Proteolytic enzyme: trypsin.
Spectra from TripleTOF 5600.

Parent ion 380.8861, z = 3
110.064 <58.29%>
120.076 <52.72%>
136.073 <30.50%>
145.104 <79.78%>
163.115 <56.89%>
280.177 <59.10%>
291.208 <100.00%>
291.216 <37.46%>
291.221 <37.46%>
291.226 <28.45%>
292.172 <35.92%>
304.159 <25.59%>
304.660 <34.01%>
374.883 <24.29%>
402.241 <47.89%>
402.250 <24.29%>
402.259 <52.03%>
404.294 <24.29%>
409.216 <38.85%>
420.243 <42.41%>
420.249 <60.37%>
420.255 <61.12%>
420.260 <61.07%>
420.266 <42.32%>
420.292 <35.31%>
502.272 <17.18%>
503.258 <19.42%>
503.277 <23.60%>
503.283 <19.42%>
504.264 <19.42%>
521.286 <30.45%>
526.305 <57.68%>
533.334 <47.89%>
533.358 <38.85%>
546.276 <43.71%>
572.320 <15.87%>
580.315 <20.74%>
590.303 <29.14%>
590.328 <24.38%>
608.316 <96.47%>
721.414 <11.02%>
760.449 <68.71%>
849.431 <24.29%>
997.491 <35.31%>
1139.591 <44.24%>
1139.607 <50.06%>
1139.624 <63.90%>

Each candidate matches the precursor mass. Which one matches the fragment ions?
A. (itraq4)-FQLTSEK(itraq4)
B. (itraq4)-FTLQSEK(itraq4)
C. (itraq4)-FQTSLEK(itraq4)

The answer is C, (itraq4)-FQTSLEK(itraq4). b and y ions matched: 5 for A, 4 for B and 8 for C.

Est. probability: 0.99
Fragment annotation: 291.216 y1 | 420.255 y2 | 533.334 y3 | 292.172 b1 | 420.243 b2 | 521.286 b3 | 608.316 b4 | 721.414 b5 | 402.250 y2-H2O | 503.277 b3-H2O | 504.264 b3-NH3 | 590.303 b4-H2O | 374.883 p-H2O+++